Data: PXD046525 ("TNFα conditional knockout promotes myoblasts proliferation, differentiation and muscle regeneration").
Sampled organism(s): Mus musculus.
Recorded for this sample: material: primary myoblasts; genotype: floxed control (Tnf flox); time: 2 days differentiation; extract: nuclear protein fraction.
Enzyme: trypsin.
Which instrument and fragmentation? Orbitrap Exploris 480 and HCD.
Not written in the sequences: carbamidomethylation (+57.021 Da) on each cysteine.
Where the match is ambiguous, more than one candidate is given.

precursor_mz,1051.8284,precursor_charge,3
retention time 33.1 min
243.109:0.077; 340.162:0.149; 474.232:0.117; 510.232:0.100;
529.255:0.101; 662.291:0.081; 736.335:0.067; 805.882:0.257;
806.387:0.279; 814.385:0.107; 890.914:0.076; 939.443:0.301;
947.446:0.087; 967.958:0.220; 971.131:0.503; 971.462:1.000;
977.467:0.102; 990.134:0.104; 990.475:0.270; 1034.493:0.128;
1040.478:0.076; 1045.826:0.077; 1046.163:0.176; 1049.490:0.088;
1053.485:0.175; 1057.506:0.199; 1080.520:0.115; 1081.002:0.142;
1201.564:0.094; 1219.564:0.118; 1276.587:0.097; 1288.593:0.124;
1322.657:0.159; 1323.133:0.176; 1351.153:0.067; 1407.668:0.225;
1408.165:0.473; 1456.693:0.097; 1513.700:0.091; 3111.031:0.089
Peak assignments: 474.232 (y4) | 662.291 (y6 +GM) | 1057.506 (y10) | 529.255 (y10^2) | 1201.564 (y12 +GS) | 1288.593 (y13 +S) | 1513.700 (y16 +PGA) | 805.882 (y17^2 +P) | 890.914 (y19^2 +P[Oxidation]G) | 939.443 (y20^2 +P) | 967.958 (y21^2 +G) | 1080.520 (y24^2 +GPA) | 1351.153 (y30^2) | 1407.668 (y31^2 +P[Oxidation]) | 990.134 (y33^3 +GP) | 243.109 (b4) | 340.162 (b5 +P) | 510.232 (b7 +P[Oxidation]G) | 1219.564 (b15) | 1276.587 (b16 +G) | 1040.478 (y10-17) | 1045.826 (p-18^3) | 1046.163 (p-17^3) | 806.387 (y17^2+i) | 990.475 (y33^3+i) | 1408.165 (y31^2+i)
Call: GGAGPP[Oxidation]GP[Oxidation]EGGKGPAGPP[Oxidation]GPPGASGSPGLQGMP[Oxidation]GER - 20% / GGAGPP[Oxidation]GPEGGKGP[Oxidation]AGPP[Oxidation]GPPGASGSPGLQGMP[Oxidation]GER - 15% / another sequence or form - 65%
The site of the modification is ambiguous.